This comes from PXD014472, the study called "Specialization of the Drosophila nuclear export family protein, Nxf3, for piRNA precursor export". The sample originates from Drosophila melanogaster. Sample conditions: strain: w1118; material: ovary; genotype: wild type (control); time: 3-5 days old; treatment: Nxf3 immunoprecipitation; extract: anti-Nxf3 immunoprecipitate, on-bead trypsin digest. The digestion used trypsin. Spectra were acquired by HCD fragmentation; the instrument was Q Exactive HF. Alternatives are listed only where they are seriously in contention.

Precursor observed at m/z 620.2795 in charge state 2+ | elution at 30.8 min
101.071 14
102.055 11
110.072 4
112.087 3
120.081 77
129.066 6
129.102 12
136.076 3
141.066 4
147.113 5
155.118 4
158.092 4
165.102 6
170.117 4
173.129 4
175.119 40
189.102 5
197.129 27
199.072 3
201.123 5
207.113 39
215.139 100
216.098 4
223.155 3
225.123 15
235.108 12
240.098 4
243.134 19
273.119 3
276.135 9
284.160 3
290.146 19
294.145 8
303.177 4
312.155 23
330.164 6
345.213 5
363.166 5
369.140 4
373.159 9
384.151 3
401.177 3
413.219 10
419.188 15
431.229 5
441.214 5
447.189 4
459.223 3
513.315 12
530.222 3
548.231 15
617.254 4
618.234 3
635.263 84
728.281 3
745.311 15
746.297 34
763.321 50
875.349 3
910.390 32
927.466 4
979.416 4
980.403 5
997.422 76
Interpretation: ELSFQSEEDR
Certainty: high, 99%
Alternatives: none
Modified residues: none; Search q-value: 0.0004; Neutral mass: 1238.544 Da; Residues the ladder does not order: E1-L2
Peak identities: {"y_1 +R": 175.12, "y_2 +D": 290.15, "y_3 +E": 419.19, "y_4 +E": 548.23, "y_5 +S": 635.26, "y_6 +Q": 763.32, "y_7 +F": 910.39, "y_8 +S": 997.42, "b_2 +EL": 243.13, "b_3 +S": 330.16, "y_1-17": 158.09, "y_2-17": 273.12, "y_3-18": 401.18, "y_4-18": 530.22, "y_5-18": 617.25, "y_5-17": 618.23, "y_6-18": 745.31, "y_6-17": 746.30, "y_6-18(2+)": 373.16, "y_7-17(2+)": 447.19, "y_8-18": 979.42, "y_8-17": 980.40, "b_2-18": 225.12, "b_3-18": 312.16, "b_4-18": 459.22, "a_1": 102.06, "a_2": 215.14, "internal LS-28": 173.13, "internal LS": 201.12, "internal SF-28": 207.11, "internal QS": 216.10, "internal SF": 235.11, "internal FQ": 276.14, "internal SFQ": 363.17, "imm Q": 101.07, "imm R-17": 112.09, "imm F": 120.08}